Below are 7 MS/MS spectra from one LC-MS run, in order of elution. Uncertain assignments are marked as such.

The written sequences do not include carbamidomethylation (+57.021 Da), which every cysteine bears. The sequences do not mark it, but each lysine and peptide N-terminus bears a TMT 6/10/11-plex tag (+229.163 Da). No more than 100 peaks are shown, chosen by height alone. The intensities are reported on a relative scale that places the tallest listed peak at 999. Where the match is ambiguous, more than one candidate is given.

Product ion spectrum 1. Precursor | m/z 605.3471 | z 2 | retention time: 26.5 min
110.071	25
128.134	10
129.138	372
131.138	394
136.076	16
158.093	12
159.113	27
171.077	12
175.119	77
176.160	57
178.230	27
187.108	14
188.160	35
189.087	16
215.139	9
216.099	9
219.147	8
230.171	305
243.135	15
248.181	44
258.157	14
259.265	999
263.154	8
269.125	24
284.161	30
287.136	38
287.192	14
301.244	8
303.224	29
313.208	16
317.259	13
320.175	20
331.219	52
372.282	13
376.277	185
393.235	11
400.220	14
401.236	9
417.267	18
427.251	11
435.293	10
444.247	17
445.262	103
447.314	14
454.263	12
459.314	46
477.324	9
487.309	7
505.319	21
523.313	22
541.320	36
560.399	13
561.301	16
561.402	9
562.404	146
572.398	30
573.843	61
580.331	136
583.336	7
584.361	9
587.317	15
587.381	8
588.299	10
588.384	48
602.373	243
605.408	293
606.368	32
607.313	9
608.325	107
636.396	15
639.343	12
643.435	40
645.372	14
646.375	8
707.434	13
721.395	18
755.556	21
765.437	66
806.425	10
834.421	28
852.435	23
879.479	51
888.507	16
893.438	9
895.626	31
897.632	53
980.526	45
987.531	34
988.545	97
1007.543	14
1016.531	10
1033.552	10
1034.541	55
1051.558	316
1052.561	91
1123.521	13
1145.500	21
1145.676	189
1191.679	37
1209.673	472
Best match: TNYNLSLR (prob. 0.35)
Peak identities:
175.119  y1
879.479  y7
331.219  b1
445.262  b2
608.325  b3
158.093  y1-NH3
427.251  b2-H2O
303.224  a1
417.267  a2
580.331  a3
136.076  imm. Y
230.171  intact tag
128.134  reporter
129.138  reporter
131.138  reporter

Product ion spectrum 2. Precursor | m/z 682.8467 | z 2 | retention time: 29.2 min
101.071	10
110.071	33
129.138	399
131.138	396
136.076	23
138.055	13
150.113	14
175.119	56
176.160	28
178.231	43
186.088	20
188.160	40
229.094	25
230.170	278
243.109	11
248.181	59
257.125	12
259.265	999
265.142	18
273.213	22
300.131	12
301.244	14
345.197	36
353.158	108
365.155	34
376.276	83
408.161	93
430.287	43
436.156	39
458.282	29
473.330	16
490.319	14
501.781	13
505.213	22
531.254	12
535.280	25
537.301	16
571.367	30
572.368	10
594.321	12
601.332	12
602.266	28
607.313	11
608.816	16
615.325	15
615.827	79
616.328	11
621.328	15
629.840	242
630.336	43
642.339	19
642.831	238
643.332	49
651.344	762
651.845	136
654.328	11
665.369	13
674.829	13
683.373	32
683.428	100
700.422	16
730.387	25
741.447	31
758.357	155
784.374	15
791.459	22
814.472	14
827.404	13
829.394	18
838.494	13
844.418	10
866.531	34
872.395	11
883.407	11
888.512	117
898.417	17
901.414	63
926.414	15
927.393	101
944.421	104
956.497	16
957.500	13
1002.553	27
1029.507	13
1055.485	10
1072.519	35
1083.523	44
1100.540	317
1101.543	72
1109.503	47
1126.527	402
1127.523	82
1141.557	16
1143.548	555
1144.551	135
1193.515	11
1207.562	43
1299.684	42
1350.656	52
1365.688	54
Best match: no peptide assigned

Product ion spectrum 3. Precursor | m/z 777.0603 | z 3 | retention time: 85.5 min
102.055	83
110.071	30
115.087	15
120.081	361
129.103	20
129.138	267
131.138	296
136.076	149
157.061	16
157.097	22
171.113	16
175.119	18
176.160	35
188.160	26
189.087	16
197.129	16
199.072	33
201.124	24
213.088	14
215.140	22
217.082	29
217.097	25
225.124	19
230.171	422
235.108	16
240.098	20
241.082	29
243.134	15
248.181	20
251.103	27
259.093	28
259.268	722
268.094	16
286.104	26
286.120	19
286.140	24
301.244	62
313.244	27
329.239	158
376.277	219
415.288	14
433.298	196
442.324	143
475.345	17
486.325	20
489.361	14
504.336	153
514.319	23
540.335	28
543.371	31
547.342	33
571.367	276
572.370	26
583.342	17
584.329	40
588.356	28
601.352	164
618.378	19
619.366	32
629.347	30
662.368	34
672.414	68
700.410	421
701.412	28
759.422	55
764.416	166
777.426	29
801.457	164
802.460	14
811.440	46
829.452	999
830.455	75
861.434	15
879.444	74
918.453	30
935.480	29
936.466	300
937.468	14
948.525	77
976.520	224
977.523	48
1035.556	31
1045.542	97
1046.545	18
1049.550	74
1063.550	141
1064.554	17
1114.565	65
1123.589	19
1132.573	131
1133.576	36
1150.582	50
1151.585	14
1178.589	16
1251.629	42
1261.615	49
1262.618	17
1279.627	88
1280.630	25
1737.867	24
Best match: no confident match

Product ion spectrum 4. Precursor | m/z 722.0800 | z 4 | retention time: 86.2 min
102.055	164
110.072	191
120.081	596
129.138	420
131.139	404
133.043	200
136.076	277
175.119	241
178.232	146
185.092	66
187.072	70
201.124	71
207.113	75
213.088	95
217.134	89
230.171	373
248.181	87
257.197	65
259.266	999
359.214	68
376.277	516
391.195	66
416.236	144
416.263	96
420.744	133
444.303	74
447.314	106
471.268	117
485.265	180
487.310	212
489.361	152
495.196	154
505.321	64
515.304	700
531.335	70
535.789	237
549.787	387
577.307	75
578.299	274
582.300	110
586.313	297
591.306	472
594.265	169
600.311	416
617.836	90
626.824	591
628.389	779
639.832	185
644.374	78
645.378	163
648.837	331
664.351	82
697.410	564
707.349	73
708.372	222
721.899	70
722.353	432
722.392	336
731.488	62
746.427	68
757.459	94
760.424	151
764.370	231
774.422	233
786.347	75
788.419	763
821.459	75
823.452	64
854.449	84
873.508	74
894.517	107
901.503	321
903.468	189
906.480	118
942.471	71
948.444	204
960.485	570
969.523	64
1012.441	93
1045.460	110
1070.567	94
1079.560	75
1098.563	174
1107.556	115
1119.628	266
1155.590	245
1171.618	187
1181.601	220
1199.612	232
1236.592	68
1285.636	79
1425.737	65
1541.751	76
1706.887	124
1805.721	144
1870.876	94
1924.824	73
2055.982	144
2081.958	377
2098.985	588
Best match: no reliable match

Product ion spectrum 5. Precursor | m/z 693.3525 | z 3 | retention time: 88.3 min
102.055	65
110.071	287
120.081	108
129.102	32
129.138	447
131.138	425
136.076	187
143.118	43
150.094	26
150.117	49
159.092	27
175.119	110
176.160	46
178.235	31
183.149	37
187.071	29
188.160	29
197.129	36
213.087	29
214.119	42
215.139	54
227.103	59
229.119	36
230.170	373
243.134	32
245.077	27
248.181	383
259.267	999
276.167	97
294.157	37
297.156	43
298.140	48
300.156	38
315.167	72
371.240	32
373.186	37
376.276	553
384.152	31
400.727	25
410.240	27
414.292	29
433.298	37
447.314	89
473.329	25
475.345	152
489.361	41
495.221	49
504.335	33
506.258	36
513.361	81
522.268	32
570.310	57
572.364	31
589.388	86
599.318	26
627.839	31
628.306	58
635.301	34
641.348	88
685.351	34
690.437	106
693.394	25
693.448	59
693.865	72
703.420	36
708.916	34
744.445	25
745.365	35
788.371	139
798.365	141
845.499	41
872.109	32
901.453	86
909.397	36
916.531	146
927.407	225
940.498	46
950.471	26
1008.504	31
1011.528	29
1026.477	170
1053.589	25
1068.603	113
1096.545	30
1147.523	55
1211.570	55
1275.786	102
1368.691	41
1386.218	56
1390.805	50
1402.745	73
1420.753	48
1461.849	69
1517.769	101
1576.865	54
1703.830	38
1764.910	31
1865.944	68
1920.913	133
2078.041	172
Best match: no peptide assigned

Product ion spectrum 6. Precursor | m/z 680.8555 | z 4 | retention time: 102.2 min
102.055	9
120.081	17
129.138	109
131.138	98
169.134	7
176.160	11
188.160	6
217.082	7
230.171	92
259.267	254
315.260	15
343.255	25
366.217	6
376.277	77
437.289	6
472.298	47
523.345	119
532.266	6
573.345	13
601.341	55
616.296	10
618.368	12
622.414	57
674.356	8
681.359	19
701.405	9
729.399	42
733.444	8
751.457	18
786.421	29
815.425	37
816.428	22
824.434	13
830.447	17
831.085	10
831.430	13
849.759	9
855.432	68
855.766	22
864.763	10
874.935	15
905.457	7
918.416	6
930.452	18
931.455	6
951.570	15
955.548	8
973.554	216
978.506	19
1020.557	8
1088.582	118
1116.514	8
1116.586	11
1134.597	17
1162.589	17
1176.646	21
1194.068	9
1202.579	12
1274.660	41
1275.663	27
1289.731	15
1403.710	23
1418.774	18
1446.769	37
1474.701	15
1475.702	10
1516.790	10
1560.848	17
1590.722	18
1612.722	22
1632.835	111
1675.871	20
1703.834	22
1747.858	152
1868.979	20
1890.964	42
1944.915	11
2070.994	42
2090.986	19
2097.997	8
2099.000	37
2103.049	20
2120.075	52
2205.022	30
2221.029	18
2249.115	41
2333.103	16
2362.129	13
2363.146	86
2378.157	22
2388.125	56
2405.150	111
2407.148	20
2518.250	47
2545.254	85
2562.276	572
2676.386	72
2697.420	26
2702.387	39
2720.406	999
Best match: IEGQT(ph)PSGVLEADYLSEVFK (prob. 0.40) / IEGQTPSGVLEADY(ph)LSEVFK (prob. 0.30)
These differ only in where the modification sits.
Peak identities (first sequence):
376.277  y1
523.345  y2
622.414  y3
751.457  y4
951.570  y6
2249.115  y18
2378.157  y19
343.255  b1
472.298  b2
2099.000  b17
733.444  y4-H2O
918.416  b6-NH3
1474.701  b12-NH3
315.260  a1
2070.994  a17
2720.406  p
102.055  imm. E
120.081  imm. F
230.171  intact tag
129.138  reporter
131.138  reporter
1475.702  b12-NH3 iso1

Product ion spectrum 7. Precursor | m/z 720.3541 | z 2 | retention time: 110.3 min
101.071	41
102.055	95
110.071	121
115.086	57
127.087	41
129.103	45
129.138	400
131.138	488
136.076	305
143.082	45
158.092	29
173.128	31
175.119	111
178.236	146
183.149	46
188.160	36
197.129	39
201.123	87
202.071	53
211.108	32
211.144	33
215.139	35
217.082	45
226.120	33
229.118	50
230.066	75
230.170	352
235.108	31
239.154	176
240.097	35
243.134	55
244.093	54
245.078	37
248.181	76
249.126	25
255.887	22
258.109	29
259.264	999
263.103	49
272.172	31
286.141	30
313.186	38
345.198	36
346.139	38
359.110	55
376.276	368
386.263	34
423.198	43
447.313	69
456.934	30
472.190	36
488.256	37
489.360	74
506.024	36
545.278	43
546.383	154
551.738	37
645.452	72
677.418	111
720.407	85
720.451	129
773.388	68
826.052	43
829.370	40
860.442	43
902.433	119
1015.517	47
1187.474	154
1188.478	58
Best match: unknown

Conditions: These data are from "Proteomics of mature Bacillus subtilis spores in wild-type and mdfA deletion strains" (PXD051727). Sample organism: Bacillus subtilis PY79. Sample conditions: strain: PY79; material: mature spores; extract: high pH reversed-phase peptide fraction; fraction: 2. Proteolytic enzyme: trypsin. Tandem mass spectra were obtained on Orbitrap Fusion.